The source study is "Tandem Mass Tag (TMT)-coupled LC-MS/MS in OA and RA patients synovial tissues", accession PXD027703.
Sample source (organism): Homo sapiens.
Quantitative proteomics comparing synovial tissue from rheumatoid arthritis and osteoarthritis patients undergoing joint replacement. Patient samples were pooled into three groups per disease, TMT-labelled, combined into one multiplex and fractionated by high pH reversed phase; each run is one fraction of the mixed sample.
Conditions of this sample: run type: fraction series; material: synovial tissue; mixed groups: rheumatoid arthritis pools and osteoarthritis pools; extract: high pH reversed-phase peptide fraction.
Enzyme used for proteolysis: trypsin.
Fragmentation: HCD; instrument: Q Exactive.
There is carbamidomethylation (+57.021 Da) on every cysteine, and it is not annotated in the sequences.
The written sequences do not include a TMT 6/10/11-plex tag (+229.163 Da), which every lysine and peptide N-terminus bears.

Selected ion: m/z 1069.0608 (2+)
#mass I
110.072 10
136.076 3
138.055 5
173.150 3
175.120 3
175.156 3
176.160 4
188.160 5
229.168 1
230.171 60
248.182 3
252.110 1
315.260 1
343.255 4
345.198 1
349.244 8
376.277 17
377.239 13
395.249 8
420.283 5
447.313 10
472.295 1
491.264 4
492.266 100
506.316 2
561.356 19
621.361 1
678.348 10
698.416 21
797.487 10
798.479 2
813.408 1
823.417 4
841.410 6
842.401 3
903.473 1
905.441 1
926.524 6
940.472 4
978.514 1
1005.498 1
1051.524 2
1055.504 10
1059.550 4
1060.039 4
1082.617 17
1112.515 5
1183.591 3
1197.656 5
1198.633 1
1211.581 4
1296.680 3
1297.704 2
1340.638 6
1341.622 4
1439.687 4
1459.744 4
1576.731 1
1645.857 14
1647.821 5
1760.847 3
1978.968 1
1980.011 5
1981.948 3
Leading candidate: FN(deam)WYVDGVEVHNAK (secure, 99%)
Mods: deamidation on N2
Monoisotopic mass: 2136.1046 Da
Matched intensity: 72%
Neutral mass: 2136.107 Da
Stretches of unproven order: G7-V8
Annotated peaks: 376.277 is y1 | 447.313 is y2 | 561.356 is y3 | 698.416 is y4 | 797.487 is y5 | 926.524 is y6 | 1082.617 is y8 | 1645.857 is y12 | 377.239 is b1 | 492.266 is b2 | 678.348 is b3 | 841.410 is b4 | 940.472 is b5 | 1055.504 is b6 | 1340.638 is b9 | 349.244 is a1 | 252.110 is internal HN | 110.072 is immonium H | 136.076 is immonium Y | 230.171 is intact tag